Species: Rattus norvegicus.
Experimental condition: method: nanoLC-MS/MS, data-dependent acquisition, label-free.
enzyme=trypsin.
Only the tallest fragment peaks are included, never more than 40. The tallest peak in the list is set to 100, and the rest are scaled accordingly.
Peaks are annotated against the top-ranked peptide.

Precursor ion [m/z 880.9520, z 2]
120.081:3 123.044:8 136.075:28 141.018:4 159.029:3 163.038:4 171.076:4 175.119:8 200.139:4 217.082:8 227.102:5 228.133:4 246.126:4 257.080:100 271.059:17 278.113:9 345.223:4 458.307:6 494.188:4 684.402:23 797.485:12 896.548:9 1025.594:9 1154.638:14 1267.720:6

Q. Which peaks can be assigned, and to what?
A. 175.119 is y1 +R | 345.223 is y3 +GI | 458.307 is y4 +L | 684.402 is y6 +PE | 797.485 is y7 +L | 896.548 is y8 +V | 1025.594 is y9 +E | 1154.638 is y10 +E | 1267.720 is y11 +L | 217.082 is b2 +TD | 494.188 is b4 +YN | 200.139 is internal NL-CO | 227.102 is internal PE | 228.133 is internal NL | 278.113 is internal YN | 136.075 is Imm-Y

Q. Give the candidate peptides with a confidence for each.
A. TDYNLEEVLPELGIR - 90%

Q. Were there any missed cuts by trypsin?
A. Zero.